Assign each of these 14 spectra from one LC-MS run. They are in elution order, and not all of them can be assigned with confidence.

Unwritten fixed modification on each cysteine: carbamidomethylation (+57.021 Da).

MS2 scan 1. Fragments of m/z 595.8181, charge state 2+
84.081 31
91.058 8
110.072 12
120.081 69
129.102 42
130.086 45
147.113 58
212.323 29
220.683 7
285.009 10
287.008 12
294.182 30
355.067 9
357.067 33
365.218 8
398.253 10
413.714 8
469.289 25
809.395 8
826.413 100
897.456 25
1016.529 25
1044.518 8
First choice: RVAAGQND[Methyl]AFK - 20%; alternatively R[Methyl]VAAGQNDAFK - 15%
The peaks do not settle the modification site.
Fragment ions, taking the likeliest candidate:
m/z 84.08: Imm-K-NH3
m/z 120.08: Imm-F
m/z 129.10: y(1)-H2O
m/z 130.09: y(1)-NH3
m/z 147.11: y(1)
m/z 294.18: y(2)
m/z 365.22: y(3)
m/z 398.25: b(4)
m/z 413.71: b(8)++
m/z 809.40: b(8)-NH3
m/z 826.41: b(8)
m/z 897.46: b(9)
m/z 1016.53: y(10)-H2O
m/z 1044.52: b(10)

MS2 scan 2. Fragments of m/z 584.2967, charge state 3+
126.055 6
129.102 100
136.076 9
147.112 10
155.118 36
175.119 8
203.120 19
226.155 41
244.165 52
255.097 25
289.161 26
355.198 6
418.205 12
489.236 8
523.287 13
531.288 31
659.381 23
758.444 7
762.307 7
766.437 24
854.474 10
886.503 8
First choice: VMKETDCGAVKLEGGR selected as M+1 - 90%
Molecular formula: C71H124N22O25S2 | Bond coverage: 7 of 15
Fragment ions:
m/z 175.12: y(1)
m/z 203.12: a(2)
m/z 289.16: y(3)
m/z 418.21: y(4)
m/z 531.29: y(5)
m/z 659.38: y(6)
m/z 758.44: y(7)
m/z 886.50: y(9)

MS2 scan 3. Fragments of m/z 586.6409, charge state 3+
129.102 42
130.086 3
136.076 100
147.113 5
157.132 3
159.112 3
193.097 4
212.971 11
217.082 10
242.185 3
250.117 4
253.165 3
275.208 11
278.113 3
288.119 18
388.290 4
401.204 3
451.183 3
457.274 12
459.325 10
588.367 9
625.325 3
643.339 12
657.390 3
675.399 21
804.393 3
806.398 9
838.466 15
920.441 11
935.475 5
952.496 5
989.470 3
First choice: none found

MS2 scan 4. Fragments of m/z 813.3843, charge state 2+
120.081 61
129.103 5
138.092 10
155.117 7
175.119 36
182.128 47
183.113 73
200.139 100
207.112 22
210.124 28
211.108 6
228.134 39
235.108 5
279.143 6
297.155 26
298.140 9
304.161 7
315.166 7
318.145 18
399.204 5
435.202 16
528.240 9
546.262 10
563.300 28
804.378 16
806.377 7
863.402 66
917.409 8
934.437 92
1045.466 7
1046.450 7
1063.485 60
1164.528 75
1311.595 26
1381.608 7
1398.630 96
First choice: QVSFSE[Methyl]AGNEKMER - 35%
Fragment ions:
m/z 120.08: Imm-F
m/z 175.12: y(1)
m/z 200.14: a(2)
m/z 207.11: internal SF-CO
m/z 210.12: b(2)-H2O
m/z 211.11: b(2)-NH3
m/z 228.13: b(2)
m/z 235.11: internal SF
m/z 297.16: b(3)-H2O
m/z 298.14: b(3)-NH3
m/z 304.16: y(2)
m/z 315.17: b(3)
m/z 435.20: y(3)
m/z 563.30: y(4)
m/z 804.38: precursor-H2O++
m/z 806.38: y(6)
m/z 863.40: y(7)
m/z 1045.47: b(10)-H2O
m/z 1046.45: b(10)-NH3
m/z 1164.53: y(10)
m/z 1311.60: y(11)
m/z 1381.61: y(12)-NH3
m/z 1398.63: y(12)

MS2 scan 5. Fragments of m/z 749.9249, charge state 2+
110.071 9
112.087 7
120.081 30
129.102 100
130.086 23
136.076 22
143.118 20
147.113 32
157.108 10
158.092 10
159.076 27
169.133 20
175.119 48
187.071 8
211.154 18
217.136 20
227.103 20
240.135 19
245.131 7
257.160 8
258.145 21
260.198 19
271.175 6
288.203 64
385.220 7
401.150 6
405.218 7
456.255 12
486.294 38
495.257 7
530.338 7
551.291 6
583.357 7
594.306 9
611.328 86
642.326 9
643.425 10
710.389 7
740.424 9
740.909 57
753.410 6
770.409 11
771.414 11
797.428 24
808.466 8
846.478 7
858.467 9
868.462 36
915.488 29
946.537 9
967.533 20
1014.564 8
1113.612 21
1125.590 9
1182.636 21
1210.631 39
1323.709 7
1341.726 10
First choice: RVEVVGPAVSSELR selected as M+1 - 99%
Molecular formula: C64H112N20O21 | Bond coverage: 8 of 13
Fragment ions:
m/z 112.09: Imm-R-NH3
m/z 157.11: y(1)-H2O
m/z 158.09: y(1)-NH3
m/z 175.12: y(1)
m/z 240.14: internal AVS-H2O
m/z 258.15: internal AVS
m/z 271.18: y(2)-NH3
m/z 288.20: y(2)
m/z 385.22: b(3)
m/z 583.36: b(5)
m/z 740.42: precursor-H2O++
m/z 740.91: precursor-NH3++
m/z 808.47: b(8)
m/z 858.47: y(8)
m/z 915.49: y(9)
m/z 1014.56: y(10)
m/z 1113.61: y(11)
m/z 1210.63: b(12)
m/z 1323.71: b(13)
m/z 1341.73: y(13)

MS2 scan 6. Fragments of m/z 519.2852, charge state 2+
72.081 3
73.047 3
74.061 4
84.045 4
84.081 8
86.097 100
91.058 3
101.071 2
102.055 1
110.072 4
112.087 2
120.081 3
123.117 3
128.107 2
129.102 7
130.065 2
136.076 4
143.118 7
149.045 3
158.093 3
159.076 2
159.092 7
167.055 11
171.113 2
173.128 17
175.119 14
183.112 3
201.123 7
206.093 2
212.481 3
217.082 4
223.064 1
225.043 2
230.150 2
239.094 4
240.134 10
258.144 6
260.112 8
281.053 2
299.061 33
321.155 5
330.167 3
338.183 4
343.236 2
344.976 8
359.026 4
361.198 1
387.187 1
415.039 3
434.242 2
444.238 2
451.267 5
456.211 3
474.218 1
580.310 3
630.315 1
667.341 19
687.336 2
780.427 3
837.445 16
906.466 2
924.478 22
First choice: unknown

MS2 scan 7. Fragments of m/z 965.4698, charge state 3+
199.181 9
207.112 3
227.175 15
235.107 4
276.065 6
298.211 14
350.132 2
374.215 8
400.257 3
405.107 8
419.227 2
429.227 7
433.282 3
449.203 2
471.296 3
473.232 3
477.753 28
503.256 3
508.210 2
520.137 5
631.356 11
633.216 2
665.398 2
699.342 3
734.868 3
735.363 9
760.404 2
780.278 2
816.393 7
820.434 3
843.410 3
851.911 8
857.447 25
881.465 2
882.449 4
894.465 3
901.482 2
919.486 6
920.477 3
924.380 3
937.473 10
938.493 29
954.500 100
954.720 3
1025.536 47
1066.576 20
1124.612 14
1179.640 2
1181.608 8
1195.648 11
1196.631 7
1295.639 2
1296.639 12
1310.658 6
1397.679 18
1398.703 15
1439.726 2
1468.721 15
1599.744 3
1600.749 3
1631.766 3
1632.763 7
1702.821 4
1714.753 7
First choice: ALKSAADYVFLDCEDAVAPPEKEQAR selected as M+1 - 50%; alternatively AIKSAADYVFLDCEDAVAPPEKEQAR selected as M+1 - 50%
These differ only by I and L, which have the same mass.
Fragment ions, taking the likeliest candidate:
m/z 276.07: internal DC
m/z 374.22: y(3)
m/z 400.26: b(4)
m/z 405.11: internal DCE
m/z 429.23: y(7)++
m/z 449.20: internal ADYV
m/z 471.30: b(5)
m/z 477.75: y(8)++
m/z 503.26: y(4)
m/z 520.14: internal DCED
m/z 631.36: y(5)
m/z 760.40: y(6)
m/z 820.43: b(8)
m/z 857.45: y(7)
m/z 901.48: b(9)-H2O
m/z 919.49: b(9)
m/z 937.47: y(8)-NH3
m/z 954.50: y(8)
m/z 1025.54: y(9)
m/z 1066.58: b(10)
m/z 1124.61: y(10)
m/z 1179.64: b(11)
m/z 1195.65: y(11)
m/z 1310.66: y(12)
m/z 1439.73: y(13)
m/z 1599.74: y(14)
m/z 1600.75: y(14) isotope
m/z 1714.75: y(15)

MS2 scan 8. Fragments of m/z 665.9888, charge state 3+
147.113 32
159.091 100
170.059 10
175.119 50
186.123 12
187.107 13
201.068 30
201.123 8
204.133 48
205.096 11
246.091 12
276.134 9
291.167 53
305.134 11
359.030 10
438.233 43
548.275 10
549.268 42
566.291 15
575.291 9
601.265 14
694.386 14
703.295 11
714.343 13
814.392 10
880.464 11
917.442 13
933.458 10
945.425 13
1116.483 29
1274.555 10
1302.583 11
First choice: MNWDRVE[Methyl]GNWKQFSGK - 65%; alternatively MNWD[Methyl]RVEGNWKQFSGK - 15%; alternatively MNWDR[Methyl]VEGNWKQFSGK - 5%
The peaks do not settle the modification site.
Fragment ions, taking the likeliest candidate:
m/z 147.11: y(1)
m/z 159.09: Imm-W
m/z 186.12: y(2)-H2O
m/z 187.11: y(2)-NH3
m/z 204.13: y(2)
m/z 246.09: b(2)
m/z 276.13: internal QF
m/z 291.17: y(3)
m/z 438.23: y(4)
m/z 548.28: y(5)-H2O
m/z 549.27: y(5)-NH3
m/z 566.29: y(5)
m/z 694.39: y(6)
m/z 703.30: b(5)
m/z 880.46: y(7)
m/z 945.43: b(7)
m/z 1116.48: b(9)

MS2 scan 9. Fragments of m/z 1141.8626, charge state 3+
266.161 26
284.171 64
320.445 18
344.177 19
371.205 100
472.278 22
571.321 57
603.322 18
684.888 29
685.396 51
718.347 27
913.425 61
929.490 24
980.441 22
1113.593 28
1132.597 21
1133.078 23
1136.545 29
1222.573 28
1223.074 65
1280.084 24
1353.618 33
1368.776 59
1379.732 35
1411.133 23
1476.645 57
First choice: KTEIMDFEGDVDDEDLIQ[Deamidated]REDCVVTVSHK - 70%
Fragment ions:
m/z 266.16: y(2)-H2O
m/z 284.17: y(2)
m/z 371.21: y(3)
m/z 472.28: b(4)
m/z 571.32: y(5)
m/z 603.32: b(5)
m/z 718.35: b(6)
m/z 929.49: y(8)
m/z 1280.08: y(22)++
m/z 1353.62: y(23)++
m/z 1411.13: y(24)++
m/z 1476.65: y(25)++

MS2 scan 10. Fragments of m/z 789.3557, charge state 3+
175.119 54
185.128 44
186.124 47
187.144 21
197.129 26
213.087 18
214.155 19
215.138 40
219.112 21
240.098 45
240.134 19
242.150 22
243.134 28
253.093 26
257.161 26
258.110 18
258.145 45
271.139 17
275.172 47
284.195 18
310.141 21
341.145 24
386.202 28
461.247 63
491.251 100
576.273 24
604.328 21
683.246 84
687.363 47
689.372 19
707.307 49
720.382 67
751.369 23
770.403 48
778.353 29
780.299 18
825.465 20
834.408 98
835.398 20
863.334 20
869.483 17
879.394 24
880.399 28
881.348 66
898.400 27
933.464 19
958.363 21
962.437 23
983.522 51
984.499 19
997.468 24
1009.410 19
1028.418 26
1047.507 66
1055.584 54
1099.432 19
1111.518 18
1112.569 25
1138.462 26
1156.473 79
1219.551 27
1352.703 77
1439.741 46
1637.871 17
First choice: GLLEN[Deamidated]SASFYGSQMTAMDNATR selected as M+1 - 65%; alternatively GLLENSASFYGSQ[Deamidated]MTAMDNATR selected as M+1 - 15%; alternatively GLLENSASFYGSQMTAMDNATR selected as M+2 - 5%
The 1 Da shift has two readings: isotope or deamidation.
Fragment ions, taking the likeliest candidate:
m/z 175.12: y(1)
m/z 284.20: b(3)
m/z 461.25: y(4)
m/z 576.27: y(5)
m/z 707.31: y(6)
m/z 778.35: y(7)
m/z 879.39: y(8)
m/z 880.40: y(8) isotope

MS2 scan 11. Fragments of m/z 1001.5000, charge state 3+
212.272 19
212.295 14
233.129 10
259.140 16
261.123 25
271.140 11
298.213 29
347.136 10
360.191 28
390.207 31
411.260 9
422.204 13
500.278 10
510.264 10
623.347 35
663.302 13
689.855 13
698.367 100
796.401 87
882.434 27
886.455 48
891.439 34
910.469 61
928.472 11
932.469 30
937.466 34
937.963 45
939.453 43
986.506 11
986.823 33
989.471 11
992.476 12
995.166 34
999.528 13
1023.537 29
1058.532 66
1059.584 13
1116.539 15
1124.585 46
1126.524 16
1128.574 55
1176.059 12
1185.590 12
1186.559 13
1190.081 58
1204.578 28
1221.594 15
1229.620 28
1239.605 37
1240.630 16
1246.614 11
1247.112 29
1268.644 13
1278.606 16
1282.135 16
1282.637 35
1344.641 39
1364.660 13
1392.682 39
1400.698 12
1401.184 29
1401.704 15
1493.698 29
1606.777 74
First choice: AILMADRDLETYVDRDTISAEIAYTR selected as M+1 - 99%
Molecular formula: C129H209N35O45S | Bond coverage: 14 of 25
Fragment ions:
m/z 259.14: y(2)-NH3
m/z 298.21: b(3)
m/z 422.20: y(3)-NH3
m/z 500.28: b(9)++
m/z 510.26: y(4)
m/z 623.35: y(5)
m/z 689.86: y(12)-NH3++
m/z 698.37: y(12)++
m/z 796.40: y(14)-H2O++
m/z 886.46: b(8)
m/z 910.47: y(8)
m/z 928.47: y(16)-H2O++
m/z 937.47: y(16)++
m/z 937.96: y(16)++ isotope
m/z 939.45: b(16)++
m/z 995.17: precursor-H2O+++
m/z 999.53: b(9)
m/z 1023.54: y(9)
m/z 1058.53: y(18)++
m/z 1116.54: b(20)-H2O++
m/z 1124.59: y(10)
m/z 1128.57: b(10)
m/z 1185.59: y(20)-NH3++
m/z 1190.08: b(21)++
m/z 1221.59: y(11)-H2O
m/z 1229.62: b(11)
m/z 1239.61: y(11)
m/z 1246.61: b(22)++
m/z 1247.11: b(22)++ isotope
m/z 1278.61: y(22)-NH3++
m/z 1282.14: b(23)++
m/z 1282.64: b(23)++ isotope
m/z 1392.68: b(12)
m/z 1400.70: y(24)-NH3++
m/z 1493.70: y(13)-NH3
m/z 1606.78: b(14)

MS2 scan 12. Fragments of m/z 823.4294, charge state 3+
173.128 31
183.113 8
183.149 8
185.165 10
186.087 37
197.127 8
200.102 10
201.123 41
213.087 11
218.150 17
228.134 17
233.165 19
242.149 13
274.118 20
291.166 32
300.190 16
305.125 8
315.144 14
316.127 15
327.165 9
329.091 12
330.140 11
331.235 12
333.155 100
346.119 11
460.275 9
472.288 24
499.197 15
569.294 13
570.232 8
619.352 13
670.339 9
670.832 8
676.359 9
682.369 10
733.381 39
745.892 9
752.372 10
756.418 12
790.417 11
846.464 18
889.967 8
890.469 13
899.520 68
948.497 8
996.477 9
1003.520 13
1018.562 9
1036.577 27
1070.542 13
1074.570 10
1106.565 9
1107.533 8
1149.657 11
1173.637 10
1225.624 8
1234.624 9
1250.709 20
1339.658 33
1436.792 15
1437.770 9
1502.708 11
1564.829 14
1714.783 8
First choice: unknown

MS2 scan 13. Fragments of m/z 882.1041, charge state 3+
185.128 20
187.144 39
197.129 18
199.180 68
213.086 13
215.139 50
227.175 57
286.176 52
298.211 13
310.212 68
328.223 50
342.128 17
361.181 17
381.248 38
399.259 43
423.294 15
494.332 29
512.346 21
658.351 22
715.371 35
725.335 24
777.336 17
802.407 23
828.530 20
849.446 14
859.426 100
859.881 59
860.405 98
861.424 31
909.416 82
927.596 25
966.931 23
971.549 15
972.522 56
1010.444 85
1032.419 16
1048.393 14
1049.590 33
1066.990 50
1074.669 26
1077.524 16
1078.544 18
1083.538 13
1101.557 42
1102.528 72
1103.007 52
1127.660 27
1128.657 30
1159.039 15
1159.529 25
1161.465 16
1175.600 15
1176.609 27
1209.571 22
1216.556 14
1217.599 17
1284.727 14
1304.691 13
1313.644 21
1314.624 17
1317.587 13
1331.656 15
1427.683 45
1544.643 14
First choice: LLTLAISDVPGDNPDEIGSGPTVADR with a sodium ion in place of a proton (+21.982 Da); the site is not settled - 90%
Fragment ions:
m/z 185.13: internal LA
m/z 187.14: internal LT-CO
m/z 197.13: internal VP
m/z 199.18: a(2)
m/z 213.09: internal PD
m/z 215.14: internal LT
m/z 227.18: b(2)
m/z 286.18: internal TLA
m/z 298.21: internal LAI
m/z 310.21: b(3)-H2O
m/z 328.22: b(3)
m/z 342.13: internal PDE
m/z 361.18: y(3)
m/z 399.26: internal LTLA
m/z 423.29: b(4)-H2O
m/z 494.33: b(5)-H2O
m/z 512.35: b(5)
m/z 658.35: y(6)
m/z 715.37: y(7)
m/z 802.41: y(8)
m/z 859.43: y(9)
m/z 859.88: y(17)++
m/z 909.42: y(18)++
m/z 966.93: y(19)++
m/z 972.52: y(10)
m/z 1010.44: y(20)++
m/z 1066.99: y(21)++
m/z 1083.54: y(11)-H2O
m/z 1101.56: y(11)
m/z 1159.04: y(23)++
m/z 1209.57: y(24)++
m/z 1313.64: y(13)
m/z 1427.68: y(14)

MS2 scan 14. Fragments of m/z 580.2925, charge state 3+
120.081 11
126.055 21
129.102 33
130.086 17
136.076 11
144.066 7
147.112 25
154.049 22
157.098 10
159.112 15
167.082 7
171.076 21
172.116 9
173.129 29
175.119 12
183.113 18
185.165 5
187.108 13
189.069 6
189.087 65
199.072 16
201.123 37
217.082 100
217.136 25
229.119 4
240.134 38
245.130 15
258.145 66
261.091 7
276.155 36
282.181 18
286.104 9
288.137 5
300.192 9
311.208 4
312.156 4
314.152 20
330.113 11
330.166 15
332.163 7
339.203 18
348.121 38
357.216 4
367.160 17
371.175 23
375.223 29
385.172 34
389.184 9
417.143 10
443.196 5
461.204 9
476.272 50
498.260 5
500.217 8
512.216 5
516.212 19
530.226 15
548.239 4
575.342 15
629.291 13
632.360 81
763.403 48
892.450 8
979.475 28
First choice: SEMLSVLSE[Methyl]M[Oxidation]GVAVEK - 30%
Fragment ions:
m/z 129.10: y(1)-H2O
m/z 130.09: y(1)-NH3
m/z 147.11: y(1)
m/z 189.09: a(2)
m/z 199.07: b(2)-H2O
m/z 217.08: b(2)
m/z 258.15: y(2)-H2O
m/z 276.16: y(2)
m/z 282.18: internal LSV-H2O
m/z 300.19: internal LSV
m/z 314.15: internal MLS-H2O
m/z 330.11: b(3)-H2O
m/z 332.16: internal MLS
m/z 348.12: b(3)
m/z 357.22: y(3)-H2O
m/z 375.22: y(3)
m/z 443.20: b(4)-H2O
m/z 461.20: b(4)
m/z 530.23: b(5)-H2O
m/z 548.24: b(5)
m/z 629.29: b(6)-H2O
m/z 892.45: y(8)
m/z 979.48: y(9)

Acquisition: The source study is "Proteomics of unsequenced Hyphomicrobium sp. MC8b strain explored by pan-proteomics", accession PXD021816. This sample is of Hyphomicrobium sp. MC8b origin. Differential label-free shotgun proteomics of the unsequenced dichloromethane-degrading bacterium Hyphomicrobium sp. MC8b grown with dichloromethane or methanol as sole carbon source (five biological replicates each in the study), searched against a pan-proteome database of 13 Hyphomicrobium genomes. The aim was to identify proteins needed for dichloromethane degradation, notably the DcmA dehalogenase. Sample conditions: strain: MC8b; material: cells; medium: mineral minimal medium; time: exponential phase; genome: PRJEB40967. Digestion was done with trypsin. Acquisition was done on Q Exactive HF.